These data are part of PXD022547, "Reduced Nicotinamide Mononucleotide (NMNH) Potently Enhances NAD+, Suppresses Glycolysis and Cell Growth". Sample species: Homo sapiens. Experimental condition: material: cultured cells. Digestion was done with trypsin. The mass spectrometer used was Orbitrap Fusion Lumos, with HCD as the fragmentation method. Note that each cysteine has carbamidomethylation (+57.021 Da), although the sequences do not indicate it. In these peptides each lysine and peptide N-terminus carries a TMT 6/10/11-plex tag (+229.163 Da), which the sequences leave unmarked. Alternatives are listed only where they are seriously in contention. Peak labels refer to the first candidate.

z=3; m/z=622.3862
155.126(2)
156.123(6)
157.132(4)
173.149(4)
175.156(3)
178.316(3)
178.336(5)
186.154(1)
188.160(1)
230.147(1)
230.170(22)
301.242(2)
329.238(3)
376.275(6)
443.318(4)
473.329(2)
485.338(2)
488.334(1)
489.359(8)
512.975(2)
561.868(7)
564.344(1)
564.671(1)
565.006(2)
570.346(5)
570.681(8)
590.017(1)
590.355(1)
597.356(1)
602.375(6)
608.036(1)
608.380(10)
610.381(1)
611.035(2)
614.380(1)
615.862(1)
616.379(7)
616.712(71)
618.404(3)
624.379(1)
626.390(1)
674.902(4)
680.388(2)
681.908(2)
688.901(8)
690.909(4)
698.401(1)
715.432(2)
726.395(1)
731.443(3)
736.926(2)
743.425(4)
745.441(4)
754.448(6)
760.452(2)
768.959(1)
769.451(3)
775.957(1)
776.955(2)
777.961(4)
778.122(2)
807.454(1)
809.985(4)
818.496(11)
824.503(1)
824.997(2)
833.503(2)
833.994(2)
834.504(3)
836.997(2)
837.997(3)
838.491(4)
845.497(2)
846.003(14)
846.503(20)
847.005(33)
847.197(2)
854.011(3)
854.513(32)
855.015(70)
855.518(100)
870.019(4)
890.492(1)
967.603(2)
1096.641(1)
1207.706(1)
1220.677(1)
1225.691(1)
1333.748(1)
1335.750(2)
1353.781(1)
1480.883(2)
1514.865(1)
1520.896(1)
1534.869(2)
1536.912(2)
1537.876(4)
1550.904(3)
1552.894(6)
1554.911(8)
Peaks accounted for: {"616.712": "parent-NH3 3+", "230.170": "tag ion", "489.359": "y2", "688.901": "b7 2+", "616.379": "parent-H2O 3+", "561.868": "y5 2+", "376.275": "y1", "745.441": "b8 2+", "690.909": "y7 2+", "743.425": "b4", "618.404": "y3", "329.238": "b1", "680.388": "b7-NH3 2+", "485.338": "b2", "512.975": "y8 3+", "1536.912": "y8", "301.242": "a1", "715.432": "a4", "736.926": "b8-NH3 2+", "681.908": "y7-H2O 2+", "760.452": "y8-NH3 2+", "488.334": "y4 2+", "768.959": "y8 2+", "597.356": "b3-NH3", "614.380": "b3", "890.492": "b5", "624.379": "b6 2+", "726.395": "b4-NH3", "626.390": "y6 2+", "615.862": "b6-NH3 2+"}
Best hit: VREEFKELK (prob. 99%)
PTMs: only the fixed ones | Calculated monoisotopic mass: 1864.1391 Da | Error: -1.2 ppm | Protein: Prelamin-A/C (LMNA, P02545) | Location: 109-117 | Taxon: Homo sapiens | Residues the ladder does not order: none